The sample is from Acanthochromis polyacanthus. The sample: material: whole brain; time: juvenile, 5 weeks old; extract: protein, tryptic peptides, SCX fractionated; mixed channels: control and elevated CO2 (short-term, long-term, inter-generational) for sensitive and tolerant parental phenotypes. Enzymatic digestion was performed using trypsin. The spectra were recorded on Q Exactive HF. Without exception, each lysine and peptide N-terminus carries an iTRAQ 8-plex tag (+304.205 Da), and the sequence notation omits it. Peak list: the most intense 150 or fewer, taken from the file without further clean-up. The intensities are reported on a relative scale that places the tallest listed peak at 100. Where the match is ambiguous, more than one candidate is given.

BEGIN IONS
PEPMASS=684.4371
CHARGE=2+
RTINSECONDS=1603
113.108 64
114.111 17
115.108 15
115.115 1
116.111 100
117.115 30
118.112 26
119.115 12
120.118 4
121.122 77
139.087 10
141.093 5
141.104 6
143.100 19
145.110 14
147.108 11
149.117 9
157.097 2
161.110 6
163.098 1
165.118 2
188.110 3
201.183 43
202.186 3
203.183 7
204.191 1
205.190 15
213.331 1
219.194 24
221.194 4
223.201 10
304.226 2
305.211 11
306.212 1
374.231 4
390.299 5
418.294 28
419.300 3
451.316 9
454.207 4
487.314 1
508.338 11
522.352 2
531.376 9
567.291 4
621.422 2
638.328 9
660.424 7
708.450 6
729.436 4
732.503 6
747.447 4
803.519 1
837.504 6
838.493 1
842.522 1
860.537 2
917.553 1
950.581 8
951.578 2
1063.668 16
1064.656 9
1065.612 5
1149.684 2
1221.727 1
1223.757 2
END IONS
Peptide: LLESIGK - 99%
Modifications: only the fixed ones | Formula: C48[13C]14H110N14[15N]2O17 | Intensity explained: 63% | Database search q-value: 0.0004 | Precursor neutral mass: 1366.860 Da
Marked peaks: 451.32 -> y1, 508.34 -> y2, 621.42 -> y3, 708.45 -> y4, 837.50 -> y5, 950.58 -> y6, 418.29 -> b1, 531.38 -> b2, 660.42 -> b3, 747.45 -> b4, 860.54 -> b5, 917.55 -> b6, 729.44 -> b4-H2O, 842.52 -> b5-H2O, 390.30 -> a1, 305.21 -> intact tag, 113.11 -> tag reporter, 114.11 -> tag reporter, 115.11 -> tag reporter, 115.12 -> tag reporter, 116.11 -> tag reporter, 117.12 -> tag reporter, 118.11 -> tag reporter, 119.12 -> tag reporter, 120.12 -> tag reporter, 121.12 -> tag reporter, 306.21 -> intact tag 13C, 419.30 -> b1 13C, 951.58 -> y6 13C